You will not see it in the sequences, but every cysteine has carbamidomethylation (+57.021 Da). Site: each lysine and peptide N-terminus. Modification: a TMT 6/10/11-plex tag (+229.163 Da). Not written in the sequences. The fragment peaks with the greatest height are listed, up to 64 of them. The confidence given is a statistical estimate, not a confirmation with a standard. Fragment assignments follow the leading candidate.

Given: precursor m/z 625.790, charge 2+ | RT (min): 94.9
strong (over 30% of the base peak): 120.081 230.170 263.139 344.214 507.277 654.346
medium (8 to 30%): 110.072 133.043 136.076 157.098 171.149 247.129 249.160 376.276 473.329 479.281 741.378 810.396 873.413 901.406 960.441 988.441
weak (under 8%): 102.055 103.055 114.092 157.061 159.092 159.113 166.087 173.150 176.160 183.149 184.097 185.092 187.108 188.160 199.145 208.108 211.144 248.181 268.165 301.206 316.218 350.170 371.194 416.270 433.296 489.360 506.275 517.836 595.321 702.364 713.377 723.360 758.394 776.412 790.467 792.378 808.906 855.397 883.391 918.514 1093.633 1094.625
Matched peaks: Imm-F = 120.081 | Imm-C(cam) = 133.043 | Imm-Y = 136.076 | internal SP-CO = 157.098 | y1 = 166.087 | internal SP = 185.092 | tag ion = 230.170 | y2 = 263.139 | a1 = 316.218 | b1 = 344.214 | y3 = 350.170 | a2 = 479.281 | b2 = 507.277 | b3 = 654.346 | b4 = 741.378 | a5 = 873.413 | b5-H2O = 883.391 | b5 = 901.406 | a6 = 960.441 | b6 = 988.441
Rank 1: NYFSCSPF
Chance of being right: 0.99
Mods: only the fixed ones
Formula: C55[13C]4H80N11[15N]O16S
Share of listed intensity explained: 64%
Backbone bonds with an ion: 7 of 7
Source protein: Pregnancy zone protein-like (PZP, A0ABI7YCX2)
Protein positions: 81-88
Taxon: Felis catus
Observed mass: 1249.565 Da
Order not fixed by the main ion series: none

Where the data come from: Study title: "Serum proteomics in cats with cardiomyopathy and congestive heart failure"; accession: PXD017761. Sample source (organism): Felis catus. Experimental condition: material: serum. The sample was digested using trypsin. Instrument used: Q Exactive.